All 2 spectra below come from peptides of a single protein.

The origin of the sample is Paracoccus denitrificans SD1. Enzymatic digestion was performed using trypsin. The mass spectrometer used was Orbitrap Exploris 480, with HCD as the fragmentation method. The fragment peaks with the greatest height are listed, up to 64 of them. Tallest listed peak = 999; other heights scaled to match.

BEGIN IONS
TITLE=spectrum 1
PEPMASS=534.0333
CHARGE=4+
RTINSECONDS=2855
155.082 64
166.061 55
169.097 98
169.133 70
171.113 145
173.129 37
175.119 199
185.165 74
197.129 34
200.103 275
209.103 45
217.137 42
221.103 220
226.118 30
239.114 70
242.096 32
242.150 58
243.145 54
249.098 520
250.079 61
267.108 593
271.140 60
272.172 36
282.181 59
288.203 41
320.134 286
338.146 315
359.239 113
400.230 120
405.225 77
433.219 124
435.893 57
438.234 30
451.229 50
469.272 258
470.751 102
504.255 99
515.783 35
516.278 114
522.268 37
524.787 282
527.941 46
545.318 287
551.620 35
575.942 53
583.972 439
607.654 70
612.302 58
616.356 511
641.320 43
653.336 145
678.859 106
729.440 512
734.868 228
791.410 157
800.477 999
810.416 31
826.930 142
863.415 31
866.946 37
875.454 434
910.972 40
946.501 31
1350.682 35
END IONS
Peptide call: IGAAAPALYHLDATRPDQPR (99%)
Labelled peaks:
ion	m/z
b2	171.11
y1	175.12
int(GAA)	200.10
b3	242.15
int(GAAA)	271.14
y2	272.17
int(PAL)	282.18
y3	400.23
y11+++	435.89
y8++	470.75
y13+++	527.94
y14+++	551.62
y15+++	583.97
y16+++	607.65
y11++	653.34
y12++	734.87
y13++	791.41
y14++	826.93
y15-NH3++	866.95
y15++	875.45
y16++	910.97

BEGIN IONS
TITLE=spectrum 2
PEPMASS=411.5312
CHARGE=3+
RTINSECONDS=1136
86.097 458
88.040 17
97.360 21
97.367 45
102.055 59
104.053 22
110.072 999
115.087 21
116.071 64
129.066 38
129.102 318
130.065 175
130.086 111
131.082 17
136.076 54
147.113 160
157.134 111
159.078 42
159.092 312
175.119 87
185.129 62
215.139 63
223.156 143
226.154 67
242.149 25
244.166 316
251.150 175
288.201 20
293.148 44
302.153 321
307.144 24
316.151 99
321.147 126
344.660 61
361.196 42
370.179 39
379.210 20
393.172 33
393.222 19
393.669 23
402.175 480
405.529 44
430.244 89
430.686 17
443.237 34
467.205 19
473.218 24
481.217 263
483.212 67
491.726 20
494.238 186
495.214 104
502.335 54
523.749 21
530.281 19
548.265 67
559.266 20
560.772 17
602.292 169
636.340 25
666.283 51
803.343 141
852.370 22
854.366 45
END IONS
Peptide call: HLQDHGDWPK (99%)
Labelled peaks:
ion	m/z
immonium L/I	86.10
immonium D	88.04
immonium H	110.07
y1-H2O	129.10
y1-NH3	130.09
y1	147.11
immonium W	159.09
a2	223.16
y2-H2O	226.15
int(LQ)	242.15
y2	244.17
b2	251.15
b5-H2O++	307.14
b5++	316.15
b6++	344.66
b3-H2O	361.20
y6++	370.18
b3	379.21
b7-H2O++	393.17
b7++	402.18
prec-H2O+++	405.53
y3	430.24
y8-NH3++	483.21
y8++	491.73
b4	494.24
b8++	495.21
y9++	548.27
y5	602.29
b7	803.34

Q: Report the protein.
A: Cobaltochelatase CobN subunit (Pden_2532, A1B525).

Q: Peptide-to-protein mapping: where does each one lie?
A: HLQDHGDWPK (721-730), IGAAAPALYHLDATRPDQPR (925-944).

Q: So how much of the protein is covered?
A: 30 of 1056 residues; coverage 3%.